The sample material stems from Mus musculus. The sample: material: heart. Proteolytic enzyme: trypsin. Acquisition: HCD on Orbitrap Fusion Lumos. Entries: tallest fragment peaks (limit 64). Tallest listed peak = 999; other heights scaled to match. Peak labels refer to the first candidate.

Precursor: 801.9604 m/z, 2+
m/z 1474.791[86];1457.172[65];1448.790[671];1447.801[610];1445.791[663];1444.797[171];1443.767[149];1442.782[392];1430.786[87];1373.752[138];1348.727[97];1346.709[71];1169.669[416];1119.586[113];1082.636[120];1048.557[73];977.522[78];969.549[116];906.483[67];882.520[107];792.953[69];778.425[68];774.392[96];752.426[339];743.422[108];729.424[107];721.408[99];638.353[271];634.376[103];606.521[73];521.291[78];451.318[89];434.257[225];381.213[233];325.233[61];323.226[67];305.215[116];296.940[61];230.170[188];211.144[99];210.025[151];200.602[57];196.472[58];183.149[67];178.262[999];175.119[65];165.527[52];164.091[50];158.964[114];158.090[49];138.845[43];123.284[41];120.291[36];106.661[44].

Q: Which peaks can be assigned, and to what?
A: 305.22: whole tag | 434.26: b(1) | 521.29: b(2) | 634.38: b(3) | 638.35: b(10)(2+) | 721.41: b(4) | 743.42: b(12)(2+) | 778.43: b(5) | 792.95: parent-H2O(2+) | 882.52: y(9) | 906.48: b(6) | 969.55: y(10) | 977.52: b(7) | 1048.56: b(8) | 1082.64: y(11) | 1119.59: b(9) | 1169.67: y(12)

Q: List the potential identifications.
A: (+304.21)-ESLSGQAAARPLV (99%)

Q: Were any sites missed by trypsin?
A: There are none.